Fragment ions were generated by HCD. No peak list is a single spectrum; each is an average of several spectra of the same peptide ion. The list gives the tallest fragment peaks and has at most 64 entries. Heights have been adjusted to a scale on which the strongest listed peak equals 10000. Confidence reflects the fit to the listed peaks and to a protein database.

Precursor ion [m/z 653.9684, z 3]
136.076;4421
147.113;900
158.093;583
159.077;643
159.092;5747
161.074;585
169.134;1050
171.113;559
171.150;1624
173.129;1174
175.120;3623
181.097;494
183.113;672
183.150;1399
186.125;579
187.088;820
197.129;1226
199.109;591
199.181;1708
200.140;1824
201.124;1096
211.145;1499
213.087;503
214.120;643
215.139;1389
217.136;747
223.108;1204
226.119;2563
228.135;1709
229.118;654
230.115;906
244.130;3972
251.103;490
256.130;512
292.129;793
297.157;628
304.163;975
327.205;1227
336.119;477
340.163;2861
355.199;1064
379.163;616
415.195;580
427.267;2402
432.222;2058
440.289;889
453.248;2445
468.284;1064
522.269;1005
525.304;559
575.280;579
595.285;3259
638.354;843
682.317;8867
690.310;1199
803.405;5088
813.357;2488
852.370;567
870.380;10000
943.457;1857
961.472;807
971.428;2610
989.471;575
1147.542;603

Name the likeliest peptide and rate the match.
LPTGVGYDWTGMSYQER
P(correct): 99%

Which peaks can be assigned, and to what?
136.08 = imm(Y), 158.09 = y1-NH3, 159.08 = int TG, 159.09 = imm(W), 171.11 = int PT-CO, 175.12 = y1, 181.10 = int PT-H2O, 183.15 = a2, 199.11 = int PT, 211.15 = b2, 214.12 = int GVG, 223.11 = int SY-CO, 251.10 = int SY, 256.13 = int PTG, 292.13 = int YQ, 304.16 = y2, 336.12 = int GYD, 355.20 = int PTGV, 379.16 = int SYQ, 415.20 = y3-NH3, 432.22 = y3, 440.29 = a5, 468.28 = b5, 525.30 = b6, 575.28 = int PTGVGY, 595.29 = y4, 682.32 = y5, 813.36 = y6, 852.37 = y7-H2O, 870.38 = y7, 961.47 = a9, 971.43 = y8, 989.47 = b9, 1147.54 = b11